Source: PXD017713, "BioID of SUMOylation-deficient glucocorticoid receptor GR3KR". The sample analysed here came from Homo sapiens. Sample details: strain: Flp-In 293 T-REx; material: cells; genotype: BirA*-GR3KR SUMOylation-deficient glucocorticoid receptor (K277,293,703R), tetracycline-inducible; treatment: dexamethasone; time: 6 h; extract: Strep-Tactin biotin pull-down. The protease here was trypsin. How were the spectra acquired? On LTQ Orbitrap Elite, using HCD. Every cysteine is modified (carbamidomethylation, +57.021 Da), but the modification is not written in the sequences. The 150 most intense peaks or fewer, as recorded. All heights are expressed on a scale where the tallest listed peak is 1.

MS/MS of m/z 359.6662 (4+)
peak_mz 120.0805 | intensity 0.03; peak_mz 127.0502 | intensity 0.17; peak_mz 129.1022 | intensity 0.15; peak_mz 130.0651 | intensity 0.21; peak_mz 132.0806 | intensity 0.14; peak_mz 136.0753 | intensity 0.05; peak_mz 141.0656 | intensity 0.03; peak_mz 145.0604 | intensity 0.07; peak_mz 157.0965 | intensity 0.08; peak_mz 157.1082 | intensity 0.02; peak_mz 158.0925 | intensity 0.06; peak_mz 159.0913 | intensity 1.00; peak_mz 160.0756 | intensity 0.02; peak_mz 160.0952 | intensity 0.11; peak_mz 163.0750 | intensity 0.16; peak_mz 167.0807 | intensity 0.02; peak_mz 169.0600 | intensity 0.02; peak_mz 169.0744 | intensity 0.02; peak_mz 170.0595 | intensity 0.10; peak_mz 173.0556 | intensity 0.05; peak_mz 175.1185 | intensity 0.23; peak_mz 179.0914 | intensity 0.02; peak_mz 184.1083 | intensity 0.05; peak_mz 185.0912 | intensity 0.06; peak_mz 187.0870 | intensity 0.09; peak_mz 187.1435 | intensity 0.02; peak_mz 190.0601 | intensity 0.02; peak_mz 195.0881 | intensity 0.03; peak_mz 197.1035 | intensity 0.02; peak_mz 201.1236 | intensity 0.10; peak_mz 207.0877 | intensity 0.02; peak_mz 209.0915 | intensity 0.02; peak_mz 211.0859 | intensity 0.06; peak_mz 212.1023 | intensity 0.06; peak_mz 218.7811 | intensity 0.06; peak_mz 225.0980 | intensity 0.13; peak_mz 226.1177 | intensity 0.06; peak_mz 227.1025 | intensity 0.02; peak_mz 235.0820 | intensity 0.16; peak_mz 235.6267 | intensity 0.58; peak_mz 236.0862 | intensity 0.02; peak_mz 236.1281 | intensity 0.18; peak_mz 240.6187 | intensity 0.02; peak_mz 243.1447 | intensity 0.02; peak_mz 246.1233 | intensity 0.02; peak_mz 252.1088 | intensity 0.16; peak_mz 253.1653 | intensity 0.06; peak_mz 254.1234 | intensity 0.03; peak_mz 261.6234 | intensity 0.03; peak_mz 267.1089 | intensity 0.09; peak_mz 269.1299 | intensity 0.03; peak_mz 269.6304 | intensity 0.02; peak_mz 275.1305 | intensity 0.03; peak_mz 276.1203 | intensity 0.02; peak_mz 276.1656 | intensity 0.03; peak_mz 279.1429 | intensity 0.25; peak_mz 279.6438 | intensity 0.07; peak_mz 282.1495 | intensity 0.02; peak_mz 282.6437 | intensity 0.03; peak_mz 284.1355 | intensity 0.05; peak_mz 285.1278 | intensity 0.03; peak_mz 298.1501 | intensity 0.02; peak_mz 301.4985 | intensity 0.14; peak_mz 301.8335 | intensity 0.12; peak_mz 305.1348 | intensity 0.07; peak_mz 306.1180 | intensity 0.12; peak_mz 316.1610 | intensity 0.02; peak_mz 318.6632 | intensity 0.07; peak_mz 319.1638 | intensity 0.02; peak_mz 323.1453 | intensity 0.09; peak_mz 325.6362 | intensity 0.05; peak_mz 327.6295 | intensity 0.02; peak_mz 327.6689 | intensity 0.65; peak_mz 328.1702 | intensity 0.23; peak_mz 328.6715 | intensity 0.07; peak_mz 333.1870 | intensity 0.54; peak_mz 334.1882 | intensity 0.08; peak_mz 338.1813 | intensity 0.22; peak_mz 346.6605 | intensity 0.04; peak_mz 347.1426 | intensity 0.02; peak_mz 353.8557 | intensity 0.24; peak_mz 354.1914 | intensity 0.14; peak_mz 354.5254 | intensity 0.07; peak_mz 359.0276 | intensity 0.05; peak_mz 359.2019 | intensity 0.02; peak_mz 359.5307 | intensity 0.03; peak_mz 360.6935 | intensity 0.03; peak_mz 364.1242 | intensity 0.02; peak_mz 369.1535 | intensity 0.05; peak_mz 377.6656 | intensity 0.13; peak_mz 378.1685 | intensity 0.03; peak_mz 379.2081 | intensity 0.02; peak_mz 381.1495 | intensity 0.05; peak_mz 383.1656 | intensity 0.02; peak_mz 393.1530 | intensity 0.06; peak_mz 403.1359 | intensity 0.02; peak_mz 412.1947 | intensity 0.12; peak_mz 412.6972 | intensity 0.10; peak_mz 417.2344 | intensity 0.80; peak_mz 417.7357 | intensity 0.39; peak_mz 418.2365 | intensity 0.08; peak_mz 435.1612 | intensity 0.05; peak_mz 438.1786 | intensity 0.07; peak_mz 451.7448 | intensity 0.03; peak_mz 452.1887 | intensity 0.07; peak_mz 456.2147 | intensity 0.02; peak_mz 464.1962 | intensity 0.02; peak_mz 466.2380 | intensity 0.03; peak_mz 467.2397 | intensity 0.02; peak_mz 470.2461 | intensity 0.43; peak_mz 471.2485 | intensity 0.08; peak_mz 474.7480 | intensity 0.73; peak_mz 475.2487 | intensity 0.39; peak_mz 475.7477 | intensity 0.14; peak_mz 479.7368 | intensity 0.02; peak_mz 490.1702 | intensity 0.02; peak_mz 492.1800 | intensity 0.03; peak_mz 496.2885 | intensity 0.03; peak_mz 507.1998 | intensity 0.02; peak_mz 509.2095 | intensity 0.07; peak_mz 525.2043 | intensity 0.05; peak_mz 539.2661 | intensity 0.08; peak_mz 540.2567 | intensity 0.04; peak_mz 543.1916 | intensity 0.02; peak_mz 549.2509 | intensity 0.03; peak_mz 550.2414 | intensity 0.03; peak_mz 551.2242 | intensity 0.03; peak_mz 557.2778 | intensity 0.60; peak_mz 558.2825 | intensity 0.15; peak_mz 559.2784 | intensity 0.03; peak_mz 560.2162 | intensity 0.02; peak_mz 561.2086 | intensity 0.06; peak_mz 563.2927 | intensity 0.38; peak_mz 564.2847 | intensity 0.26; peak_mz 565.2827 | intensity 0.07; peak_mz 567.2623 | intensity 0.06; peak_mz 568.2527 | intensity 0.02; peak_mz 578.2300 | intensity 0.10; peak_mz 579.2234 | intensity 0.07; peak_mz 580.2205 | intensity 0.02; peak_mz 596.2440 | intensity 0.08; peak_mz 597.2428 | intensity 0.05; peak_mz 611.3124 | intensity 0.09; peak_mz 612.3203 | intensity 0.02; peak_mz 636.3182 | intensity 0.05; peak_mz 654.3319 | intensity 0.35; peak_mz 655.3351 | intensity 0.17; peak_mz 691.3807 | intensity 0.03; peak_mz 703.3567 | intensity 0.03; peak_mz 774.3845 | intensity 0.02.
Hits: {"ANHEGSWPSHGTR": "high, 99%"}
Modified residues: none
Formula: C60H86N22O20
Error: -2.2 ppm
Matched intensity: 51%
Backbone bonds with an ion: 10 of 12
Species: Homo sapiens
Neutral mass: 1434.636 Da
Order not fixed by the main ion series: A1-H3
What each peak is: {"175.1185": "y1+ +R", "276.1656": "y2+ +T", "333.1870": "y3+ +G", "470.2461": "y4+ +H", "235.6267": "y4++", "557.2778": "y5+ +S", "279.1429": "y5++", "654.3319": "y6+ +P", "327.6689": "y6++", "218.7811": "y6+++", "323.1453": "b3+ +ANH", "452.1887": "b4+ +E", "509.2095": "b5+ +G", "596.2440": "b6+ +S", "157.1082": "y1-H2O+", "316.1610": "y3-NH3+", "539.2661": "y5-H2O+", "540.2567": "y5-NH3+", "636.3182": "y6-H2O+", "318.6632": "y6-H2O++", "412.1947": "y7-NH3++", "169.0600": "b2-NH3+", "305.1348": "b3-H2O+", "306.1180": "b3-NH3+", "435.1612": "b4-NH3+", "492.1800": "b5-NH3+", "578.2300": "b6-H2O+", "158.0925": "a2+", "127.0502": "int(GS-H2O)", "145.0604": "int(GS)", "157.0965": "int(PS-CO)", "167.0807": "int(PS-H2O)", "185.0912": "int(PS)", "195.0881": "int(HG)", "197.1035": "int(SH-CO)", "207.0877": "int(SH-H2O)", "225.0980": "int(SH)", "252.1088": "int(NH)", "267.1089": "int(HE)", "381.1495": "int(NHE)", "383.1656": "int(SHGT)", "159.0913": "immonium W", "160.0952": "immonium W M+1", "236.1281": "y4++ M+1", "279.6438": "y5++ M+1", "319.1638": "y6-H2O++ M+1", "328.1702": "y6++ M+1", "328.6715": "y6++ M+2", "334.1882": "y3+ M+1", "412.6972": "y7-NH3++ M+1", "471.2485": "y4+ M+1", "558.2825": "y5+ M+1", "597.2428": "b6+ M+1", "655.3351": "y6+ M+1"}